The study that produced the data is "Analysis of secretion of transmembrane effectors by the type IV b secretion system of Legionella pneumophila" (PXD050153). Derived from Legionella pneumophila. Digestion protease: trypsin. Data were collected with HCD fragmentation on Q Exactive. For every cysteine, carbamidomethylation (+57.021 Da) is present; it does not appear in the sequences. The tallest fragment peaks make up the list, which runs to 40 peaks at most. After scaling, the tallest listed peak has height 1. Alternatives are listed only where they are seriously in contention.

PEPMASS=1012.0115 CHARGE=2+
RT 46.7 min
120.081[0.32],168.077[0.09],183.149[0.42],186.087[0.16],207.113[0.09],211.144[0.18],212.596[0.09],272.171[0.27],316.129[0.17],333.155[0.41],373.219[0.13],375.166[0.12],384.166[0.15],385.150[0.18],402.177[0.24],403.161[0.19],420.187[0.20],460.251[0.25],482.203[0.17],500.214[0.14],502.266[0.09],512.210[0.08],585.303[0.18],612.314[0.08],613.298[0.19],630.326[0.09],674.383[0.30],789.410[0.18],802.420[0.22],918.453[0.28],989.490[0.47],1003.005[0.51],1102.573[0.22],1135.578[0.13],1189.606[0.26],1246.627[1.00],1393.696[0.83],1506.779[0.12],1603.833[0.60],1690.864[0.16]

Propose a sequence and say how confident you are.
QGFSPIFGSLAEDTISTPR
Conf.: 0.99

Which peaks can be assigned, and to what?
120.081: Imm-F | 168.077: b2-H2O | 183.149: int(PI-CO) | 186.087: b2 | 211.144: int(PI) | 272.171: y2 | 316.129: b3-NH3 | 333.155: b3 | 373.219: y3 | 402.177: b4-H2O | 403.161: b4-NH3 | 420.187: b4 | 460.251: y4 | 500.214: b5-NH3 | 502.266: int(PIFGS) | 612.314: b6-H2O | 613.298: b6-NH3 | 630.326: b6 | 674.383: y6 | 789.410: y7 | 802.420: y15(2+) | 918.453: y8 | 989.490: y9 | 1003.005: precursor-H2O(2+) | 1102.573: y10 | 1189.606: y11 | 1246.627: y12 | 1393.696: y13 | 1506.779: y14 | 1603.833: y15 | 1690.864: y16